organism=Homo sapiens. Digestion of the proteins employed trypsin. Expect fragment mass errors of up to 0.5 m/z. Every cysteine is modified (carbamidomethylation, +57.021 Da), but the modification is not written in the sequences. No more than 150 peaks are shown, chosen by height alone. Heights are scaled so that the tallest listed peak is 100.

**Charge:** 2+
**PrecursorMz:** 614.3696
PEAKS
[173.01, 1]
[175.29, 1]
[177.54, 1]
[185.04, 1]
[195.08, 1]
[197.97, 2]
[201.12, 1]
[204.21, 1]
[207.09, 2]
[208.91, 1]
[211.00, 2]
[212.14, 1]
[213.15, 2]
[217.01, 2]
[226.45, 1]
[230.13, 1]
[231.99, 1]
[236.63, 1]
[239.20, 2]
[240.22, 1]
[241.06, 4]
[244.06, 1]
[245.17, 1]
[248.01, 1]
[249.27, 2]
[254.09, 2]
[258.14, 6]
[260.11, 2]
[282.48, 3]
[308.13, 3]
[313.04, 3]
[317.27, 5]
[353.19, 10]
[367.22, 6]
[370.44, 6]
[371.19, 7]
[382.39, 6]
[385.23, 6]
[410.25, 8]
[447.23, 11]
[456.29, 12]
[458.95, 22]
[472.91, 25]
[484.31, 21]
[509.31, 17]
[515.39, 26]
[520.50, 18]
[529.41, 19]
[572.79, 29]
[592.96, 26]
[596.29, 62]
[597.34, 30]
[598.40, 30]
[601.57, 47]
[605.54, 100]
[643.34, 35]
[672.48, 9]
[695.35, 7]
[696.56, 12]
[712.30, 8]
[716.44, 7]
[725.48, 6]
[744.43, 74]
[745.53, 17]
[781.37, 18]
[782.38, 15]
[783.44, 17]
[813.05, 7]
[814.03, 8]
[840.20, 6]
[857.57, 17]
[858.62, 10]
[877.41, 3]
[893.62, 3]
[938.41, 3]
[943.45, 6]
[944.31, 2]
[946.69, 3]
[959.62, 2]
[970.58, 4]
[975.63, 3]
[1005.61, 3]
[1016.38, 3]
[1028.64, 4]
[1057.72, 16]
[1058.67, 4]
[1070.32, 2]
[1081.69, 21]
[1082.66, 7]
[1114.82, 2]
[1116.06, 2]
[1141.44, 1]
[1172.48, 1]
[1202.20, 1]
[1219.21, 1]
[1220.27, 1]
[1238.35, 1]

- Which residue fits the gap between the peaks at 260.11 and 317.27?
  Here the gap is 57.16, a match for glycine (G) with its residue mass of 57.02.

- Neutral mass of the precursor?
  Neutral mass = 2 × (m/z − 1.00728) = 1226.725 Da.

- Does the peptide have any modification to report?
  Negative.

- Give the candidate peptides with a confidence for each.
  - AVSLLTSPAAGIK, very high, 99%

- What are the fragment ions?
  [(260.11, "y2"), (317.27, "y3"), (643.34, "y7"), (744.43, "y8"), (857.57, "y9"), (970.58, "y10"), (1057.72, "y11"), (529.41, "y11++"), (258.14, "b3"), (484.31, "b5"), (672.48, "b7"), (1081.69, "b12"), (520.50, "y11-H2O++"), (353.19, "b4-H2O"), (893.62, "b10-H2O"), (456.29, "a5"), (605.54, "prec-H2O++"), (745.53, "y8 isotope"), (858.62, "y9 isotope"), (1058.67, "y11 isotope"), (1082.66, "b12 isotope")]

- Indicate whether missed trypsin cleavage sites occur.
  Missed sites: 0.